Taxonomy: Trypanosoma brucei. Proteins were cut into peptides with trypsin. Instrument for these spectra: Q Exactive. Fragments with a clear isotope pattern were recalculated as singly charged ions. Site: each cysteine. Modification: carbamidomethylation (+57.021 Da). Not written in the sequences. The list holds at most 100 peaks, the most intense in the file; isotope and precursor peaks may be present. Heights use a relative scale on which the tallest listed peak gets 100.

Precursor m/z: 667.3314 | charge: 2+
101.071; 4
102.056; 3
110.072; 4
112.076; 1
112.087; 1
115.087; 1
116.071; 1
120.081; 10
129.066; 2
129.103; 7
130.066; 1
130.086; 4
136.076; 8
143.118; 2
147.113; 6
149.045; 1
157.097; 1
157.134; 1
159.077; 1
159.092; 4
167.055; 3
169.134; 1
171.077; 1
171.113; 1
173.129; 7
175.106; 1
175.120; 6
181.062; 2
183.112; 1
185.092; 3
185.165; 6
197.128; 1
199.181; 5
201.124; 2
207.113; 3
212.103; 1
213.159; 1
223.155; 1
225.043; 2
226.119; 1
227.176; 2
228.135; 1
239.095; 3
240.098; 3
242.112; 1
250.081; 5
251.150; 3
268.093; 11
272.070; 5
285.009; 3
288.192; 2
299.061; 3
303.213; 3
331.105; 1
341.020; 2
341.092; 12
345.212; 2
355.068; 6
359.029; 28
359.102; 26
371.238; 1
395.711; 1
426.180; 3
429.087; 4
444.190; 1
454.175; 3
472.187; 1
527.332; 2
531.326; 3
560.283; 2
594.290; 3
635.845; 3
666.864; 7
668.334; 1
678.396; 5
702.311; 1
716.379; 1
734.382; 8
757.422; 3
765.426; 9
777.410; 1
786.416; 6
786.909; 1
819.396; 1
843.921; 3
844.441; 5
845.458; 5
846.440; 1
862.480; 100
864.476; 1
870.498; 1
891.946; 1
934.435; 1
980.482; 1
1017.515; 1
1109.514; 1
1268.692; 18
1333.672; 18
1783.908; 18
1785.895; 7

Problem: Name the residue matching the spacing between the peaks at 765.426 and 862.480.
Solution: Difference 97.054, in line with proline (P) (residue mass 97.053).

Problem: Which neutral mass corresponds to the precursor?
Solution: 1332.648 Da, calculated as (m/z − 1.00728) × 2.

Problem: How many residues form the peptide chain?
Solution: It contains 11 residues.

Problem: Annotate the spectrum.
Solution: 147.11 y1+ +K; 303.21 y2+ +R; 531.33 y4+ +VE; 678.40 y5+ +F; 765.43 y6+ +S; 862.48 y7+ +P; 272.07 b2+ +[Gln->pyro-Glu]-QC; 359.10 b3+ +S; 472.19 b4+ +L; 129.10 y1-H2O+; 130.09 y1-NH3+; 845.46 y7-NH3+; 341.09 b3-H2O+; 454.18 b4-H2O+; 331.11 a3+; 444.19 a4+; 157.10 internal-PS-CO; 173.13 internal-SL-CO; 183.11 internal-SL-H2O; 185.09 internal-PS; 201.12 internal-SL; 101.07 imm(Q); 102.06 imm(E); 112.09 imm(R-NH3); 120.08 imm(F)

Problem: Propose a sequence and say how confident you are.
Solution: [Gln->pyro-Glu]-QCSLPSFVERK
P(correct): 99%

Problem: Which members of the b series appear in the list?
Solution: b2, b3 and b4.

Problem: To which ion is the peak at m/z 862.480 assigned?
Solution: It is y7+ at m/z 862.480: the last 7 residues (PSFVERK), charge 1+.

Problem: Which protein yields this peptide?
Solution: Acetyl-CoA carboxylase, putative (Tb08.10K10.720, Q57YR7), residues 937 to 947.

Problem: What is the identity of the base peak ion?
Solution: The ion at m/z 862.480 is y7+, corresponding to the last 7 residues (PSFVERK), charge 1+.